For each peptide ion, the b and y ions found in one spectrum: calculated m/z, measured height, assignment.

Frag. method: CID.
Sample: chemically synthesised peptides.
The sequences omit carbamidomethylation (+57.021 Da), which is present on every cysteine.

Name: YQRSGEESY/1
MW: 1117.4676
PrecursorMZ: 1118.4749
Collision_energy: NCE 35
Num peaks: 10
398.156 1 y(3)
448.230 8 b(3)
535.262 6 b(4)
592.284 4 b(5)
671.252 1 y(6)
721.326 59 b(6)
827.353 17 y(7)
850.369 66 b(7)
937.401 18 b(8)
955.412 100 y(8)

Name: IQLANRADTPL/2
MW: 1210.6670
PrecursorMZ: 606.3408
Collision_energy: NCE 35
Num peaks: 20
229.155 46 y(2)
242.150 13 b(2)
330.202 13 y(3)
355.234 6 b(3)
426.271 3 b(4)
441.743 1 b(8)²⁺
485.769 3 y(9)²⁺
492.267 7 b(9)²⁺
516.266 2 y(5)
540.314 28 b(5)
549.799 17 y(10)²⁺
672.367 3 y(6)
696.415 6 b(6)
767.452 6 b(7)
786.410 9 y(7)
857.448 17 y(8)
882.479 27 b(8)
970.532 41 y(9)
983.527 100 b(9)
1080.580 1 b(10)

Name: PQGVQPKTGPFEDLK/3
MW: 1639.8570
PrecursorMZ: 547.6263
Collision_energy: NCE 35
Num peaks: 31
226.119 14 b(2)
260.197 28 y(2)
283.140 3 b(3)
368.211 1 b(7)²⁺
374.697 3 y(6)²⁺
375.224 4 y(3)
382.208 4 b(4)
403.208 2 y(7)²⁺
418.735 4 b(8)²⁺
447.246 2 b(9)²⁺
453.732 2 y(8)²⁺
495.772 3 b(10)²⁺
504.266 3 y(4)
510.267 17 b(5)
517.779 3 y(9)²⁺
566.306 7 y(10)²⁺
607.320 2 b(6)
630.335 10 y(11)²⁺
633.828 4 b(12)²⁺
651.335 4 y(5)
679.869 4 y(12)²⁺
691.341 100 b(13)²⁺
708.380 63 y(13)²⁺
735.415 10 b(7)
747.883 4 b(14)²⁺
748.388 6 y(6)
772.409 14 y(14)²⁺
805.409 6 y(7)
836.462 2 b(8)
906.457 11 y(8)
1131.604 3 y(10)

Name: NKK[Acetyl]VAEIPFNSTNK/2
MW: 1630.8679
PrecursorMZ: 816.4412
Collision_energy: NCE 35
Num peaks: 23
243.145 2 b(2)
413.251 10 b(3)
449.235 2 y(4)
512.319 13 b(4)
563.278 2 y(5)
583.356 7 b(5)
695.372 3 y(12)²⁺
710.347 2 y(6)
712.399 10 b(6)
743.388 1 b(13)²⁺
759.420 7 y(13)²⁺
807.400 100 y(7)
825.483 19 b(7)
920.484 19 y(8)
1049.526 15 y(9)
1069.604 2 b(9)
1120.563 41 y(10)
1183.647 2 b(10)
1219.632 34 y(11)
1270.679 1 b(11)
1371.727 2 b(12)
1389.737 19 y(12)
1485.770 1 b(13)

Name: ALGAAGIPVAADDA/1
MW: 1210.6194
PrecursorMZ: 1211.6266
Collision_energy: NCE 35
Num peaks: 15
441.246 2 b(6)
462.183 2 y(5)
554.330 8 b(7)
651.382 1 b(8)
658.304 100 y(7)
750.451 9 b(9)
771.388 2 y(8)
821.488 8 b(10)
828.410 7 y(9)
892.525 10 b(11)
899.447 3 y(10)
1007.552 7 b(12)
1027.505 3 y(12)
1122.579 22 b(13)
1140.589 4 y(13)